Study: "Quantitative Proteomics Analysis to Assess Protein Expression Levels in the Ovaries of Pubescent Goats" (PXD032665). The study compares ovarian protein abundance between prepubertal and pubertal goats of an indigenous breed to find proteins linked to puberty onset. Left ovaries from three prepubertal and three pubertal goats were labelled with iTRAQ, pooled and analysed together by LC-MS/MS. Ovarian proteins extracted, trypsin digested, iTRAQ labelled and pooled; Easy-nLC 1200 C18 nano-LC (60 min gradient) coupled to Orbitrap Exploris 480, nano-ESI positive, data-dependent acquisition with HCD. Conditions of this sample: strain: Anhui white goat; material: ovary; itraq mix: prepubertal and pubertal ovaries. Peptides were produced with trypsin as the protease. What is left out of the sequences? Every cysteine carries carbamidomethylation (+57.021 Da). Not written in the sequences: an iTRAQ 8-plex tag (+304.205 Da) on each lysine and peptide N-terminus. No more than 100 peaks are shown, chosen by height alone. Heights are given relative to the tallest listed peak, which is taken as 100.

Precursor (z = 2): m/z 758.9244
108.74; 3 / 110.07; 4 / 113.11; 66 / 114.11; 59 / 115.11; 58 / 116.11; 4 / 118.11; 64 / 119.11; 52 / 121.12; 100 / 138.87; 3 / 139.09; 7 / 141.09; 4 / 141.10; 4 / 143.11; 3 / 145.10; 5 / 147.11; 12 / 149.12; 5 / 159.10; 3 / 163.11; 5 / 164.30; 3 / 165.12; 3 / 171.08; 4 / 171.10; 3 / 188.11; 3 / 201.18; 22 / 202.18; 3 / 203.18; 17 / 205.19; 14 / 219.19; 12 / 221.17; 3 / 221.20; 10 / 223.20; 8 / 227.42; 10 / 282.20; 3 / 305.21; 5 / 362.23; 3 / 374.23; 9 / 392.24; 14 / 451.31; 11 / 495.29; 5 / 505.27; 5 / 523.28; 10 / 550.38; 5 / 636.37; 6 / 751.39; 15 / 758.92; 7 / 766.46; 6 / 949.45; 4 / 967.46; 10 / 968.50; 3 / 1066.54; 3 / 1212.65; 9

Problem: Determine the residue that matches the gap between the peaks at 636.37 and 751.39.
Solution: Observed 115.02, residue mass 115.03, matched to aspartate (D).

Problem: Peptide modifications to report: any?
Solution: No reportable modification.

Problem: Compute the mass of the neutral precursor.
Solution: By the relation M = (m/z − 1.00728) × 2, M is 1515.834 Da.

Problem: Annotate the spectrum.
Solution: 451.31 [y1]; 550.38 [y2]; 766.46 [y4]; 392.24 [b1]; 523.28 [b2]; 636.37 [b3]; 751.39 [b4]; 967.46 [b6]; 1066.54 [b7]; 505.27 [b2-H2O]; 949.45 [b6-H2O]; 495.29 [a2]; 305.21 [whole tag]; 113.11 [reporter ion]; 114.11 [reporter ion]; 115.11 [reporter ion]; 116.11 [reporter ion]; 118.11 [reporter ion]; 119.11 [reporter ion]; 121.12 [reporter ion]

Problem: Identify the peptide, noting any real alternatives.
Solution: SMLDSEVK (very high)

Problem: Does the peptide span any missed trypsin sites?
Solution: No missed sites.

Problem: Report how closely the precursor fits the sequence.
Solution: Compared with the calculated m/z (758.9287), the error amounts to -5.6 ppm.

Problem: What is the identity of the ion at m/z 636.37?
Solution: It is b3 at m/z 636.37: the first 3 residues (SML), charge 1+.